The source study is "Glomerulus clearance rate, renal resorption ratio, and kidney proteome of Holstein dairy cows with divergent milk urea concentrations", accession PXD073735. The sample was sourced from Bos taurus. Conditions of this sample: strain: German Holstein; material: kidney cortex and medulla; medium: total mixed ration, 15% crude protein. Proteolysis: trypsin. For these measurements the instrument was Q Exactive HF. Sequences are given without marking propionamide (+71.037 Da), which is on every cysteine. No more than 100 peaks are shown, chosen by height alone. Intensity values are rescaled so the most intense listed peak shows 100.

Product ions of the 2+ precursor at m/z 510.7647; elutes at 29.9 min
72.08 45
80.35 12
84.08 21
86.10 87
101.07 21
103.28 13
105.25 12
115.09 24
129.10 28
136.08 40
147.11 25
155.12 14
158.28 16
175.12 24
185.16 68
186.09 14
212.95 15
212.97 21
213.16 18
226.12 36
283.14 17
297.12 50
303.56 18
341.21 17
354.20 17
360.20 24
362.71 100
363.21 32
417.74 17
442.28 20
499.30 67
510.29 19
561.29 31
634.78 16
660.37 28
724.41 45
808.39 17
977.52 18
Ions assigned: 86.10 imm. L/I; 101.07 imm. Q; 175.12 y1; 297.12 b3; 354.20 y7-NH3++; 362.71 y7++; 363.21 y7++ iso1; 442.28 y4; 499.30 y5; 724.41 y7
Best candidate: (-17.03)-QGQPQGPGLR [90%]
Mods: cyclisation to pyroglutamate on the N-terminus
Molecular formula: C43H69N15O14
Monoisotopic mass: 1019.5148 Da
Matched intensity: 42%
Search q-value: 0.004
Protein match: Protein SCO2 homolog, mitochondrial (SCO2, A6H784)
Organism: Bos taurus
Observed mass: 1019.515 Da
Order not shown by the fragments: Q1-Q3, P4-Q5, P7-L9